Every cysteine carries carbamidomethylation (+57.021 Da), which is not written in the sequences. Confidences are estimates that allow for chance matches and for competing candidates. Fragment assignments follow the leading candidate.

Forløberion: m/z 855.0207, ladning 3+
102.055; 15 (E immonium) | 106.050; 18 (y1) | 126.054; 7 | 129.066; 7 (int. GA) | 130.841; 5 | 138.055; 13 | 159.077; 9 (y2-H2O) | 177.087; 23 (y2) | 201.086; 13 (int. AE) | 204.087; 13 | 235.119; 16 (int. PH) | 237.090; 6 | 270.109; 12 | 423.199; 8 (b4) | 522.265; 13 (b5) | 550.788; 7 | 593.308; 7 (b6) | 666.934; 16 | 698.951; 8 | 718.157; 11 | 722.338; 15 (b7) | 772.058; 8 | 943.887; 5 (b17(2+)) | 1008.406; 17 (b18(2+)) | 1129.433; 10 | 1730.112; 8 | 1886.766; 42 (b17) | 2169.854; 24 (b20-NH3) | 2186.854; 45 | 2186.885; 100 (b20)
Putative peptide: STPHVAEPAENEHDEQDENGAEAS (prob. 90%)
Modified residues: none | Elemental formula: C102H151N31O47 | Monoisotopic mass: 2562.0379 Da | Mass error: +0.9 ppm | Explained intensity: 66% | Cleavages seen: 9 of 23 | Measured neutral mass: 2562.040 Da | Order not shown by the fragments: S1-H4, P8-D17, N19-G20, A21-E22

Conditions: Material from Mus musculus was analysed. Protease treatment was omitted before the peptides were measured. Instrument | Q Exactive.